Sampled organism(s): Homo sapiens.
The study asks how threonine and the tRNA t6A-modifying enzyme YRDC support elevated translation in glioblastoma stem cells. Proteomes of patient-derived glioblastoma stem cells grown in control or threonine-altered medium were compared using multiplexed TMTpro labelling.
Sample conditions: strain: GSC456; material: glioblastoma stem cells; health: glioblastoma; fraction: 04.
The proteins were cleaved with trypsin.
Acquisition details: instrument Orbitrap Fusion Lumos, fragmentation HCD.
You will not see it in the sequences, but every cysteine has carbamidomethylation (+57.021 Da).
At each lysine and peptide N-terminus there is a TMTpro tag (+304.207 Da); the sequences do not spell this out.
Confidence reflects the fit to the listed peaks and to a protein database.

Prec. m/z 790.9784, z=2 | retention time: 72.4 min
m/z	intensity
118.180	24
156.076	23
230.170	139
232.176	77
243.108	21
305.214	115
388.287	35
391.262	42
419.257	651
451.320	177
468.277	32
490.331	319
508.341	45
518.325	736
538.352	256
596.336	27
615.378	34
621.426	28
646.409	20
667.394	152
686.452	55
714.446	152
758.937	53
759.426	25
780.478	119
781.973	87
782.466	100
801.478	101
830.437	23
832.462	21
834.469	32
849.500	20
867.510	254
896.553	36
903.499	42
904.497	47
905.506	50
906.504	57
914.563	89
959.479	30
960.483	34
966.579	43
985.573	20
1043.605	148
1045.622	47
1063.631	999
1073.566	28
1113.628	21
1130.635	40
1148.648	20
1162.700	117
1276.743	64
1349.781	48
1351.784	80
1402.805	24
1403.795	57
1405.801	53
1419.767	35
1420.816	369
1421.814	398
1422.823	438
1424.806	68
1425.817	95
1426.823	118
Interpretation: NVPVSLESK
Est. probability: 99%
Competing matches: none
Error: -0.5 ppm; Share of listed intensity explained: 63%; Backbone bonds with an ion: 8 of 8; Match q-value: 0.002; From protein: SAP domain-containing ribonucleoprotein (SARNP, P82979); Position in protein: 111-119; Species: Homo sapiens; Specificity: one end was not made by the enzyme; Order not fixed by the main ion series: none
Fragment ions:
  305.21 whole tag
  391.26 a1
  419.26 b1
  451.32 y1
  490.33 a2
  518.33 b2
  538.35 y2
  615.38 b3
  667.39 y3
  686.45 a4
  714.45 b4
  780.48 y4
  781.97 parent-H2O++
  782.47 parent-NH3++
  801.48 b5
  849.50 y5-H2O
  867.51 y5
  896.55 b6-H2O
  914.56 b6
  966.58 y6
  1043.61 b7
  1045.62 y7-H2O
  1063.63 y7
  1130.64 b8
  1162.70 y8